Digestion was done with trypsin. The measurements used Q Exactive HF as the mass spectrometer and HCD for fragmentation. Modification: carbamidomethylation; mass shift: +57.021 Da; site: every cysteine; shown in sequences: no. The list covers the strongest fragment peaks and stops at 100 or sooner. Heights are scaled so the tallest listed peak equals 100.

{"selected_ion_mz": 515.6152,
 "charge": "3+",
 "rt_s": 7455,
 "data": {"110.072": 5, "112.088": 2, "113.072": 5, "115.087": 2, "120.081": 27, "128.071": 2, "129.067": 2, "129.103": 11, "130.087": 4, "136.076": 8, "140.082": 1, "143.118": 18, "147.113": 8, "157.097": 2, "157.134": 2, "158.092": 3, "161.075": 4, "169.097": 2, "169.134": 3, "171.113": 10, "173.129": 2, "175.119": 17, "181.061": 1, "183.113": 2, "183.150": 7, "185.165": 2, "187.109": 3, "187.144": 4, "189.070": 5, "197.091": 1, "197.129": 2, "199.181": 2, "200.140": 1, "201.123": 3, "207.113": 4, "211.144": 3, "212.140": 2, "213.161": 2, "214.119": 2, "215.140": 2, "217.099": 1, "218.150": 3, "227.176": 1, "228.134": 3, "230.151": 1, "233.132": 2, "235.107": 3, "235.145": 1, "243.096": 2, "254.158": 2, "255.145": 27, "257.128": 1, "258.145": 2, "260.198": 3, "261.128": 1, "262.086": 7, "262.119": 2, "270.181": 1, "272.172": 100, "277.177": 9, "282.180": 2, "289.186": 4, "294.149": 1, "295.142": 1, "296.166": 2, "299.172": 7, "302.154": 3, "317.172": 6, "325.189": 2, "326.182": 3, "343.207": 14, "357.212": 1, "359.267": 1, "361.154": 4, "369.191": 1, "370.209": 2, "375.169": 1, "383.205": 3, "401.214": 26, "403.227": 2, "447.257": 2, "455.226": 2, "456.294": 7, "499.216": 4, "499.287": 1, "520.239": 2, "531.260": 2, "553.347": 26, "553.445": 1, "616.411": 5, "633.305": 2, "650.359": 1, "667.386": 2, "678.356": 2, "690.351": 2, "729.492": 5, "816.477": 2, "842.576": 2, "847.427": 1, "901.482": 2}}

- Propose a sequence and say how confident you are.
  AVVNM[Oxidation]ISFNPIAPR
Est. probability: 0.99

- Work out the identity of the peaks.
  112.09 = imm(R-17), 120.08 = imm(F), 143.12 = a2, 158.09 = y1-17, 169.10 = int. AP, 171.11 = b2, 173.13 = int. IS-28, 175.12 = y1, 183.11 = int. IS-18, 183.15 = int. PI-28, 201.12 = int. IS, 207.11 = int. SF-28, 211.14 = int. PI, 214.12 = int. VN, 217.10 = int. SF-18, 233.13 = int. M[Oxidation]I-28, 235.11 = int. SF, 255.15 = y2-17, 261.13 = int. M[Oxidation]I, 262.09 = int. NM[Oxidation], 262.12 = int. FN, 270.18 = b3, 272.17 = y2, 277.18 = y5^2, 282.18 = int. PIA, 325.19 = int. NPI, 326.18 = y3-17, 343.21 = y3, 361.15 = int. VNM[Oxidation], 375.17 = int. NM[Oxidation]I, 456.29 = y4, 531.26 = b5, 553.35 = y5, 650.36 = y6-17, 667.39 = y6, 901.48 = y8

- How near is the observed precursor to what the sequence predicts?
  Calculated m/z 515.6133 implies an error of +3.7 ppm.

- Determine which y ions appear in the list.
  y1, y2, y3, y4, y5, y6 and y8.

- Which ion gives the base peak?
  m/z: 272.172 | Ion: y2 | Description: the last 2 residues (PR), charge 1+